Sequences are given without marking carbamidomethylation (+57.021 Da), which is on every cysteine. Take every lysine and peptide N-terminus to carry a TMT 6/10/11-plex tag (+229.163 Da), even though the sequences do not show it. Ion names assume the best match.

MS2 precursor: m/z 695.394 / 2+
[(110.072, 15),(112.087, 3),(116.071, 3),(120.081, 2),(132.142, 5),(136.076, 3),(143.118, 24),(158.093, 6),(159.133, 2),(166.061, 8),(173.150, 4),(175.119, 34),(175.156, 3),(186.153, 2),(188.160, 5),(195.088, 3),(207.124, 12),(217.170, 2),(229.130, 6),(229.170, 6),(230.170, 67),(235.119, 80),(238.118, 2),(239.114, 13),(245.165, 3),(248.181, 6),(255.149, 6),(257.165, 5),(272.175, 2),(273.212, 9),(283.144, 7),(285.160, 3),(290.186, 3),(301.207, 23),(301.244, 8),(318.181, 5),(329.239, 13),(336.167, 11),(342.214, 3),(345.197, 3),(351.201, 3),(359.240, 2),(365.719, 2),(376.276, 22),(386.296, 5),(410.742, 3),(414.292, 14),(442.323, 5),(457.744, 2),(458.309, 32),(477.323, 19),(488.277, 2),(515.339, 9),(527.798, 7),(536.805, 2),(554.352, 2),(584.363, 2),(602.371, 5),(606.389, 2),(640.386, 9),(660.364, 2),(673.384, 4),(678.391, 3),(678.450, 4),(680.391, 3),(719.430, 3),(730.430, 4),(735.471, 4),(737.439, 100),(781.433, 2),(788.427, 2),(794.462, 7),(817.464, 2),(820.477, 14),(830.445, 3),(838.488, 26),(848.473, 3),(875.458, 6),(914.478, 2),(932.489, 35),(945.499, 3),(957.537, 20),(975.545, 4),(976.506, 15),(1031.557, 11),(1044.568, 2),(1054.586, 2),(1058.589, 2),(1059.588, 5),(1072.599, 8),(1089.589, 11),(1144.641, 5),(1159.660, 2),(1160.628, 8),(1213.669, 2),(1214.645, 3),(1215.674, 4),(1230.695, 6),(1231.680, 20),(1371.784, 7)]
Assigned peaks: {"y1+ +R": 175.119, "y3+ +LA": 359.240, "y4+ +V": 458.309, "y6+ +SD": 660.364, "y7+ +Q": 788.427, "y8+ +S": 875.458, "y9+ +T": 976.506, "y10+ +I": 1089.589, "b1+ +A": 301.207, "b2+ +I": 414.292, "b3+ +T": 515.339, "b4+ +S": 602.371, "b5+ +Q": 730.430, "b6+ +S": 817.464, "b7+ +D": 932.489, "b8+ +V": 1031.557, "b9+ +L": 1144.641, "b10+ +A": 1215.674, "y1-NH3+": 158.093, "y2-NH3+": 229.130, "y3-NH3+": 342.214, "b4-H2O+": 584.363, "b7-H2O+": 914.478, "a1+": 273.212, "a2+": 386.296, "immonium R-NH3": 112.087, "whole tag": 230.170}
Proposed peptide: AITSQSDVLAR
Conf.: 90%
Formula: C56[13C]4H105N16[15N]O20
Intensity explained: 34%
Bond coverage: 10 of 10
Precursor neutral mass: 1388.773 Da

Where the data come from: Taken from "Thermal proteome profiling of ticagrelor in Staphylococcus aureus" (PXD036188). The sample derives from Staphylococcus aureus. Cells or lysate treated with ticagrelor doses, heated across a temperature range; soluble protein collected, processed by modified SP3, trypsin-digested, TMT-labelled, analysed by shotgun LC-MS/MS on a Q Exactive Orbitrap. Recorded for this sample: tmt mix: ticagrelor doses and temperatures (2D thermal proteome profiling). Protease for the digest: trypsin. Data were collected on Q Exactive.